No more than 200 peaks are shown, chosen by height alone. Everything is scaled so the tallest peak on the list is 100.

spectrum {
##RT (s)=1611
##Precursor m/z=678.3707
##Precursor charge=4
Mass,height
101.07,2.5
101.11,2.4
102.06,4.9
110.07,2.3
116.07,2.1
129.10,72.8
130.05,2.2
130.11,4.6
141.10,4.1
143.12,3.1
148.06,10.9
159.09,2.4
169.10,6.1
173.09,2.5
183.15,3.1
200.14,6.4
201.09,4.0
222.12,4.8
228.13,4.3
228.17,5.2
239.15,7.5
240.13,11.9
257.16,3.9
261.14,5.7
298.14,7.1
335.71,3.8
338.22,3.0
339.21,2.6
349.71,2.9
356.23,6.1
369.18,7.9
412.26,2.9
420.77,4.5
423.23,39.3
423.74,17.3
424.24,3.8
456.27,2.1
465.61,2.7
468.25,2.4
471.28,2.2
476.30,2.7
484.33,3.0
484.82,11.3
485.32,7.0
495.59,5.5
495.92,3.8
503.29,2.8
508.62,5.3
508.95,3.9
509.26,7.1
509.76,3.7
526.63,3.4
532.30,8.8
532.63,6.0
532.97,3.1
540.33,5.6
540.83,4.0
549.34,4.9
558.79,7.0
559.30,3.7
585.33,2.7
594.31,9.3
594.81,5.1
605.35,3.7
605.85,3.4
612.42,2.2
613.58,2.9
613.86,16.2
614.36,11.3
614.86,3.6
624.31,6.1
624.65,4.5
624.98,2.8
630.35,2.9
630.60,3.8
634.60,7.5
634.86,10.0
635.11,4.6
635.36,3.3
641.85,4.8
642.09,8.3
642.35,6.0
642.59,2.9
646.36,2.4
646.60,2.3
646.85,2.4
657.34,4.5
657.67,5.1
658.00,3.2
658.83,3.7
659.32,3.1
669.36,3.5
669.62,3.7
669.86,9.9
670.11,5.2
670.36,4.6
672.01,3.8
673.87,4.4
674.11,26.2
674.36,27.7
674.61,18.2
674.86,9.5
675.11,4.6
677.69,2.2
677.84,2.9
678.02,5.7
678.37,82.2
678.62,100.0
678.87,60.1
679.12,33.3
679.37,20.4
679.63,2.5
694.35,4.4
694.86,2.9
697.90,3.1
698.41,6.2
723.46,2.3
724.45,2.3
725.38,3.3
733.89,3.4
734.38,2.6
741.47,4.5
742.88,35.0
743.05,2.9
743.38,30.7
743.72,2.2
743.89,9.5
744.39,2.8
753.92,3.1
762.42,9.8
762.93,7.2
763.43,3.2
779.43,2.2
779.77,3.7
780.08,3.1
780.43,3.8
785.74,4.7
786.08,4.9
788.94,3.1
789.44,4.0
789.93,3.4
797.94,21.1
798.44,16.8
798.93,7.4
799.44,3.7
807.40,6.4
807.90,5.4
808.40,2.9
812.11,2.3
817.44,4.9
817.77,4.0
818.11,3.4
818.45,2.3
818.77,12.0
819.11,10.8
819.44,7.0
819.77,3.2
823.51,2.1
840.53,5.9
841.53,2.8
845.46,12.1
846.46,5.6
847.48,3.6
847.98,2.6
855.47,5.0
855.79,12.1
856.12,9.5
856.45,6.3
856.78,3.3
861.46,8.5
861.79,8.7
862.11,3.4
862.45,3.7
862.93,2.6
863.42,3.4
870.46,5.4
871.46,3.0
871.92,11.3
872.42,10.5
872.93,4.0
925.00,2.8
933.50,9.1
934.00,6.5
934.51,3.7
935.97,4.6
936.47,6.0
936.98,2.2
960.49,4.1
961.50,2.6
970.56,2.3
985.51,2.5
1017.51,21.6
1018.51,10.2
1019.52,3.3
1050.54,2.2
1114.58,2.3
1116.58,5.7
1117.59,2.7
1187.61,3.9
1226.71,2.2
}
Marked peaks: y_1 +E = 148.06 | y_2 +I = 261.14 | y_4 +KN = 503.29 | y_6 +WR = 845.46 | y_6++ = 423.23 | y_7 +D = 960.49 | y_8 +G = 1017.51 | y_8++ = 509.26 | y_9 +V = 1116.58 | y_9++ = 558.79 | y_10 +A = 1187.61 | y_10++ = 594.31 | y_11++ +E = 658.83 | y_12++ +A = 694.35 | y_13++ +P = 742.88 | y_13+++ = 495.59 | y_14++ +E = 807.40 | y_15++ +E = 871.92 | y_16++ +K = 935.97 | y_16+++ = 624.31 | y_17++ +V = 985.51 | y_17+++ = 657.34 | y_19+++ +KE = 743.05 | y_20+++ +K = 785.74 | y_21+++ +V = 818.77 | y_22+++ +Q = 861.46 | b_2 +KQ = 257.16 | b_3 +V = 356.23 | b_4 +K = 484.33 | b_5 +K = 612.42 | b_6 +E = 741.47 | b_7 +V = 840.53 | b_7++ = 420.77 | b_8++ +K = 484.82 | b_9++ +E = 549.34 | b_10 +E = 1226.71 | b_10++ = 613.86 | b_12++ +PA = 697.90 | b_12+++ = 465.61 | b_13++ +E = 762.42 | b_13+++ = 508.62 | b_14++ +A = 797.94 | b_14+++ = 532.30 | b_15++ +V = 847.48 | b_17++ +GD = 933.50 | b_20+++ +WRK = 779.43 | b_21+++ +N = 817.44 | y_1-H2O = 130.05 | y_15-NH3++ = 863.42 | b_2-H2O = 239.15 | b_2-NH3 = 240.13 | b_3-H2O = 338.22 | b_3-NH3 = 339.21 | b_6-H2O = 723.46 | b_7-NH3 = 823.51 | b_7-NH3++ = 412.26 | b_8-NH3++ = 476.30 | b_9-H2O++ = 540.33 | b_10-NH3++ = 605.35 | b_14-H2O++ = 788.94 | b_14-NH3++ = 789.44 | b_17-NH3++ = 925.00 | a_1 = 101.11 | precursor-H2O++++ = 673.87 | precursor-NH3++++ = 674.11 | precursor++++ = 678.37 | internal PA-CO = 141.10 | internal PA = 169.10 | internal AE-CO = 173.09 | internal QV-CO = 200.14 | internal AE = 201.09 | internal QV = 228.13 | internal VK = 228.17 | internal EPA = 298.14 | internal PAEA = 369.18 | internal PAEAV = 468.25 | internal WRK = 471.28 | internal WRKN = 585.33 | imm Q = 101.07 | imm E = 102.06 | imm W = 159.09 | y_6++ 13C = 423.74 | y_6++ 13C2 = 424.24 | b_8++ 13C = 485.32 | y_13+++ 13C = 495.92 | b_13+++ 13C = 508.95 | y_8++ 13C = 509.76 | b_14+++ 13C = 532.63 | b_14+++ 13C2 = 532.97 | y_9++ 13C = 559.30 | y_10++ 13C = 594.81 | b_10-NH3++ 13C = 605.85 | b_10++ 13C = 614.36 | b_10++ 13C2 = 614.86 | y_16+++ 13C = 624.65 | y_16+++ 13C2 = 624.98 | y_17+++ 13C = 657.67 | y_17+++ 13C2 = 658.00 | precursor-NH3++++ 13C = 674.36 | precursor-NH3++++ 13C2 = 674.61 | precursor-NH3++++ 13C3 = 674.86 | precursor++++ 13C = 678.62 | precursor++++ 13C2 = 678.87 | precursor++++ 13C3 = 679.12 | y_13++ 13C = 743.38 | y_13++ 13C2 = 743.89 | y_13++ 13C3 = 744.39 | b_13++ 13C = 762.93 | b_13++ 13C2 = 763.43 | b_20+++ 13C = 779.77 | y_20+++ 13C = 786.08 | b_14++ 13C = 798.44 | y_14++ 13C = 807.90 | y_14++ 13C2 = 808.40 | b_21+++ 13C = 817.77 | b_21+++ 13C2 = 818.11 | b_21+++ 13C3 = 818.45 | y_21+++ 13C = 819.11 | y_21+++ 13C2 = 819.44 | y_21+++ 13C3 = 819.77 | y_6 13C = 846.46 | b_15++ 13C = 847.98 | y_22+++ 13C = 861.79 | y_15++ 13C = 872.42 | y_15++ 13C2 = 872.93 | b_17++ 13C = 934.00 | y_16++ 13C = 936.47 | y_7 13C = 961.50 | y_8 13C = 1018.51 | y_8 13C2 = 1019.52 | y_9 13C = 1117.59
Proposed peptide: KQVKKEVKEEPAEAVGDWRKNIE
Assignment confidence: high
Intensity explained: 76%
Backbone bonds with an ion: 21 of 22
From protein: Troponin I (B9VJM2)
Position in protein: 137-159

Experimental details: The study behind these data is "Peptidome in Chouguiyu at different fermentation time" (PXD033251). Sample species: Siniperca chuatsi. The sample: material: fermented fish (Chouguiyu); treatment: spontaneous fermentation; time: 8 days fermentation; extract: peptide extract (0.01 M HCl, ethanol deproteinised). No digest: the peptides were measured without adding a protease. MS2 spectra: HCD, acquired on Q Exactive HF.